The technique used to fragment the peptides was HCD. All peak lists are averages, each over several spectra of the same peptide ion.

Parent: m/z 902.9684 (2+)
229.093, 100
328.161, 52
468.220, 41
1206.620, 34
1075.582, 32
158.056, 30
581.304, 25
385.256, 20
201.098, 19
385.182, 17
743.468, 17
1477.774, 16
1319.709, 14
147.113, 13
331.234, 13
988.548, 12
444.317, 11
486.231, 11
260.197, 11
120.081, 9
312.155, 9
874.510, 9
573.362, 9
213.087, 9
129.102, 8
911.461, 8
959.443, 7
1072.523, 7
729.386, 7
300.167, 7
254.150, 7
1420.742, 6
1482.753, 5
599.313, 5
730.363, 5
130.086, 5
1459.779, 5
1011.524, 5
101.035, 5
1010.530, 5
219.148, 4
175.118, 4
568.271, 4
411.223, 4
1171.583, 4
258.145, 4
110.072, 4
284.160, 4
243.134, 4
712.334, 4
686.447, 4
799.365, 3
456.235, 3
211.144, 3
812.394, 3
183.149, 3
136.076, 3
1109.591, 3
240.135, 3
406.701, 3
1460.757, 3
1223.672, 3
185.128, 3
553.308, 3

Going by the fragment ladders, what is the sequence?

With a charge of 2+, the precursor at m/z 902.9684 amounts to 1803.922 Da as a neutral molecule.

The y series goes from the C-terminus, and its starting value is water plus a proton (19.018):
y1 147.113: +128.095 = K
y2 260.197: +113.084 = L/I
y3 331.234: +71.037 = A
y4 444.317: +113.083 = L/I
y5 573.362: +129.045 = E
y6 686.447: +113.085 = L/I
y7 743.468: +57.021 = G
y8 874.510: +131.042 = M
y9 988.548: +114.038 = N
y10 1075.582: +87.034 = S
y11 1206.620: +131.038 = M
y12 1319.709: +113.089 = L/I
y13 1420.742: +101.033 = T
y14 1477.774: +57.032 = G
From the final y ion to the full peptide (MH+): 327.16 = a gap, not read here

b ions, from the N-terminus, starting at a proton (1.007):
b1 101.035: +100.028 = G with the terminal +43.01
b2 158.056: +57.021 = G
b3 229.093: +71.037 = A
b4 328.161: +99.068 = V
b5 385.182: +57.021 = G
b6 486.231: +101.049 = T
b7 599.313: +113.082 = L/I

Matched peptide: (carb)-GGAVGTLMSNMGLELALK. Calculated mass: 1803.922 Da. These steps cannot tell L from I.

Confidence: confident
Labelled peaks: b1 = 101.035, y1-H2O = 129.102, y1-NH3 = 130.086, y1 = 147.113, b2 = 158.056, internal LA = 185.128, a3 = 201.098, b3 = 229.093, internal VGT-H2O = 240.135, internal LE = 243.134, internal VGT = 258.145, y2 = 260.197, a4 = 300.167, b4 = 328.161, y3 = 331.234, b5 = 385.182, y4 = 444.317, b6-H2O = 468.220, b6 = 486.231, y5 = 573.362, b7-H2O = 581.304, b7 = 599.313, y6 = 686.447, y7 = 743.468, y8 = 874.510, y9 = 988.548, y10 = 1075.582, y11 = 1206.620, y12 = 1319.709, y13 = 1420.742, y14-NH3 = 1460.757, y14 = 1477.774